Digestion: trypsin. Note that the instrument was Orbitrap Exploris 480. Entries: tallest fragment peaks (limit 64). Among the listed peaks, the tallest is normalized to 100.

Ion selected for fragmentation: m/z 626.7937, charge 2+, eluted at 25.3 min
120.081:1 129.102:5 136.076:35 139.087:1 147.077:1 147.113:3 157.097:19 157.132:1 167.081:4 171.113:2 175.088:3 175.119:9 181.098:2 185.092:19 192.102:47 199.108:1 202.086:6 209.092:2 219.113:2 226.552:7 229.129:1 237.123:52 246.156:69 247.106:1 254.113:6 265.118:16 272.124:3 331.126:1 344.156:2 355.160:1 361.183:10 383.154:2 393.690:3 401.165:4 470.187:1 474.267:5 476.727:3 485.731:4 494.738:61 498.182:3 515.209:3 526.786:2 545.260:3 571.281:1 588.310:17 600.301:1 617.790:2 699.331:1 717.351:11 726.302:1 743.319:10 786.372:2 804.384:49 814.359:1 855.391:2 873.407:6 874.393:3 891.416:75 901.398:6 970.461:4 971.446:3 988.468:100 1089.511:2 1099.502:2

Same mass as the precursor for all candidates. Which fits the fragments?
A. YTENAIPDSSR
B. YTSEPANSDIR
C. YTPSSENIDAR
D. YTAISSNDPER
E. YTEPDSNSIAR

Answer: C

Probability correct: 99%
Assignments:
175.119  y1+
246.156  y2+
361.183  y3+
474.267  y4+
588.310  y5+
717.351  y6+
804.384  y7+
891.416  y8+
988.468  y9+
494.738  y9++
1089.511  y10+
545.260  y10++
265.118  b2+
229.129  y2-NH3+
571.281  y5-NH3+
786.372  y7-H2O+
393.690  y7-H2O++
873.407  y8-H2O+
970.461  y9-H2O+
971.446  y9-NH3+
485.731  y9-H2O++
247.106  b2-H2O+
874.393  b8-H2O+
237.123  a2+
617.790  p-H2O++
157.097  internal PS-CO
167.081  internal PS-H2O
171.113  internal TP-CO
181.098  internal TP-H2O
185.092  internal PS
199.108  internal TP
254.113  internal PSS-H2O
272.124  internal PSS
331.126  internal SEN
401.165  internal PSSE
515.209  internal PSSEN
136.076  Y immonium